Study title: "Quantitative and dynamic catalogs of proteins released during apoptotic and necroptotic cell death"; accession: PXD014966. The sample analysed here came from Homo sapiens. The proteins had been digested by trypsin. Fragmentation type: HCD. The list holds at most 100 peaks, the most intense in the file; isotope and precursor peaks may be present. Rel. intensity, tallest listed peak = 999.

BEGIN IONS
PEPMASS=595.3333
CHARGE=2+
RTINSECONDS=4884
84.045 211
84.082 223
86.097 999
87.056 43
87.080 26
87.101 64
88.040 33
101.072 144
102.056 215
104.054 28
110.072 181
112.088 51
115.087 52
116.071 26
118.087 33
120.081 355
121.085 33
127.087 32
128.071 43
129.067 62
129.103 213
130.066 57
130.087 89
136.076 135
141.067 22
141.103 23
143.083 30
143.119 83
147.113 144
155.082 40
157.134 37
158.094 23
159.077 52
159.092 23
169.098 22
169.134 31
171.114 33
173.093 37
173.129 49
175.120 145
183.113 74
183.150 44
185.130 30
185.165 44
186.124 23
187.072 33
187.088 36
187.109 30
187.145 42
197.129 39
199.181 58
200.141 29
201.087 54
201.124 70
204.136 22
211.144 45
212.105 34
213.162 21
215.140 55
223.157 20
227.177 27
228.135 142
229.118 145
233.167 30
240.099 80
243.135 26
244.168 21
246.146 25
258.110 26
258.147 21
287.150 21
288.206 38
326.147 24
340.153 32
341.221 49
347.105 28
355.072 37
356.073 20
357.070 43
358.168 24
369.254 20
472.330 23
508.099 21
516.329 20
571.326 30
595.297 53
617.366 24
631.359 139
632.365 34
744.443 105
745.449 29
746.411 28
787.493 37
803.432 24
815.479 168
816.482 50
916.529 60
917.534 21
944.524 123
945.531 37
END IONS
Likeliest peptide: FRVLDLAEQV 0.85
Mods: none
Formula: C54H88N14O16
Intensity explained: 48%
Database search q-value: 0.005
Source protein: Splicing factor 45 (RBM17, Q96I25)
Location: 392-401
Species: Homo sapiens
Order not fixed by the main ion series: F1-L4
Matched peaks:
* 84.045 = immonium E-H2O
* 86.097 = immonium L/I
* 87.101 = immonium L/I M+1
* 88.040 = immonium D
* 101.072 = immonium Q
* 102.056 = immonium E
* 112.088 = immonium R-NH3
* 118.087 = y1
* 120.081 = immonium F
* 121.085 = immonium F M+1
* 228.135 = y2-H2O
* 229.118 = y2-NH3
* 246.146 = y2
* 287.150 = b2-NH3
* 516.329 = b4
* 631.359 = b5
* 632.365 = b5 M+1
* 744.443 = b6
* 745.449 = b6 M+1
* 815.479 = b7
* 816.482 = b7 M+1
* 916.529 = a8
* 917.534 = a8 M+1
* 944.524 = b8
* 945.531 = b8 M+1